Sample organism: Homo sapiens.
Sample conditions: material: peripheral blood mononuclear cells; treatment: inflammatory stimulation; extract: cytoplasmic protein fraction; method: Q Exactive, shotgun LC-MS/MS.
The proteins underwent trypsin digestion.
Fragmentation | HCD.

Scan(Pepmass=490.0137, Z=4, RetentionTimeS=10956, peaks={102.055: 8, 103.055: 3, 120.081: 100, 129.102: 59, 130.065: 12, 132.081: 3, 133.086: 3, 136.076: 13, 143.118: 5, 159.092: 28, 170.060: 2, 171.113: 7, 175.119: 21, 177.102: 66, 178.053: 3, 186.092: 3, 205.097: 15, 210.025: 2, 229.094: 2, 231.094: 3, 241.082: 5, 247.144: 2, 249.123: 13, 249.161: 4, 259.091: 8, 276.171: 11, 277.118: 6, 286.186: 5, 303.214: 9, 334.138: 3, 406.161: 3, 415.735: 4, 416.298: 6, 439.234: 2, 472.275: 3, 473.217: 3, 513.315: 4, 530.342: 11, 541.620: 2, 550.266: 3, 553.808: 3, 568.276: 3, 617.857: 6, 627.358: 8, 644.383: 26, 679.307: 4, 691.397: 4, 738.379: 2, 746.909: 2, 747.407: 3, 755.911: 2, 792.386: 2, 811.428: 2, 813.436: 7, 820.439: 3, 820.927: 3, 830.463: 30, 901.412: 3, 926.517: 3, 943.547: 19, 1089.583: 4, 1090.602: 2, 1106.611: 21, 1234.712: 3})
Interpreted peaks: 175.119 is y1, 303.214 is y2, 416.298 is y3, 530.342 is y4, 644.383 is y5, 830.463 is y6, 415.735 is y6 2+, 943.547 is y7, 472.275 is y7 2+, 1106.611 is y8, 553.808 is y8 2+, 1234.712 is y9, 617.857 is y9 2+, 691.397 is y10 2+, 755.911 is y11 2+, 820.439 is y12 2+, 171.113 is b2, 286.186 is y2-NH3, 513.315 is y4-NH3, 627.358 is y5-NH3, 813.436 is y6-NH3, 926.517 is y7-NH3, 1089.583 is y8-NH3, 746.909 is y11-H2O 2+, 811.428 is y12-H2O 2+, 143.118 is a2, 177.102 is int. GF-CO, 205.097 is int. GF, 229.094 is int. NN, 241.082 is int. EE-H2O, 249.123 is int. FE-CO, 259.091 is int. EE, 276.171 is int. FK, 277.118 is int. FE, 334.138 is int. GFE, 406.161 is int. FEE, 439.234 is int. FKY, 568.276 is int. EFKY, 102.055 is immonium E, 120.081 is immonium F, 136.076 is immonium Y, 159.092 is immonium W, 747.407 is y11-H2O 2+ 13C
Candidates:
1. LGFEEFKYLWNNIKR: confident
Modified residues: none
Elemental formula: C94H137N23O23
Calculated monoisotopic mass: 1956.0258 Da
Precursor mass error: -0.0 ppm
Explained intensity: 80%
Source protein: Calpain small subunit 1 (CAPNS1, P04632)
Position in protein: 159-173
Taxon: Homo sapiens
Order not fixed by the main ion series: L1-G2